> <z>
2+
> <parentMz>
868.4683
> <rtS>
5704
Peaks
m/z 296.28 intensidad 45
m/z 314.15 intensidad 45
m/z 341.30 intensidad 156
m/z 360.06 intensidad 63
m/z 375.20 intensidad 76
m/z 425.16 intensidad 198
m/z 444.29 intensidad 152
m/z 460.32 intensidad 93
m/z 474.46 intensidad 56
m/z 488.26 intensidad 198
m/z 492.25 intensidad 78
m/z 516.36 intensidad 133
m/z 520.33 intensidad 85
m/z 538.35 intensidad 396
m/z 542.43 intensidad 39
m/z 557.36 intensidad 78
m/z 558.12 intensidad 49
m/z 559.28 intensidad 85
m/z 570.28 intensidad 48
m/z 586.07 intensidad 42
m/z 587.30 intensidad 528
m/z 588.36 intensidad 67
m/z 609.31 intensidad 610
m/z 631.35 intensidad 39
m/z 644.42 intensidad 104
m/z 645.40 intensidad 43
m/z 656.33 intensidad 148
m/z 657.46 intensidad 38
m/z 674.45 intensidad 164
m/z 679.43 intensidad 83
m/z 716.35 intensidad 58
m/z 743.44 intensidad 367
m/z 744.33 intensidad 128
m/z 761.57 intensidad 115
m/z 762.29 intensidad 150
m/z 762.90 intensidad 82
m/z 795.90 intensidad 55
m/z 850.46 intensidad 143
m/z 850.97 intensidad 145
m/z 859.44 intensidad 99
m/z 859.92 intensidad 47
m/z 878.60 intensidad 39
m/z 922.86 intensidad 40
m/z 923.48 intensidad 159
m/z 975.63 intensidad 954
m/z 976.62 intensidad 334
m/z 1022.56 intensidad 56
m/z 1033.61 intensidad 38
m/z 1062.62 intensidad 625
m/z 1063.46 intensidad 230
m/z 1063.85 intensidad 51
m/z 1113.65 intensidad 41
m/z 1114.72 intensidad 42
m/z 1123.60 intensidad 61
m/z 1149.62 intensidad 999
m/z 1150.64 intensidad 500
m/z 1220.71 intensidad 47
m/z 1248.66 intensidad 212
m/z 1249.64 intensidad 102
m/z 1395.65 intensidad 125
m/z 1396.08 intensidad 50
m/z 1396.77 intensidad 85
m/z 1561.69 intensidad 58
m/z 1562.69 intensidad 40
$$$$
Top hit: IVQFVSSPQAYELVR [near certain, 99%]
Modifications: none | Formula: C80H126N20O23 | Theoretical neutral mass: 1734.9305 Da | Matched intensity: 65% | Protein: Uncharacterized protein (AB1Y20_010170, A0AB34K618) | Protein positions: 241-255 | Measured neutral mass: 1734.922 Da | Order taken from the database: I1-V2, Q9-A10, E12-R15
Annotated peaks:
1149.62  y10+
975.63  y8+
1062.62  y9+
587.30  b5+
1150.64  y10+ iso1
743.44  b7-H2O+
976.62  y8+ iso1
1063.46  y9+ iso1
1248.66  y11+
488.26  b4+ or y8++
674.45  b6+
341.30  b3+
762.29  y13++
656.33  b6-H2O+
516.36  y4+
744.33  b7-H2O+ iso1
1395.65  y12+
761.57  b7+
1249.64  y11+ iso1
859.44  p-H2O++
460.32  a4+
679.43  y5+
588.36  b5+ iso1
570.28  b5-NH3+
1220.71  b11+
878.60  y7+

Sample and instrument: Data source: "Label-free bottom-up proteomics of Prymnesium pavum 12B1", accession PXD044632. The sample was taken from Prymnesium parvum. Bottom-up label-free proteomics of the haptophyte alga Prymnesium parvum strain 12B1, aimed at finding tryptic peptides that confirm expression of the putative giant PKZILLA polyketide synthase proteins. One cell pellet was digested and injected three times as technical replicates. The sample: strain: 12B1; material: lyophilized cell pellet; extract: tryptic peptides (urea/SDS lysate). Proteins were proteolysed with trypsin. MS2 spectra: CID, acquired on Orbitrap Fusion. The fragment scans are low resolution (about ±0.5 m/z).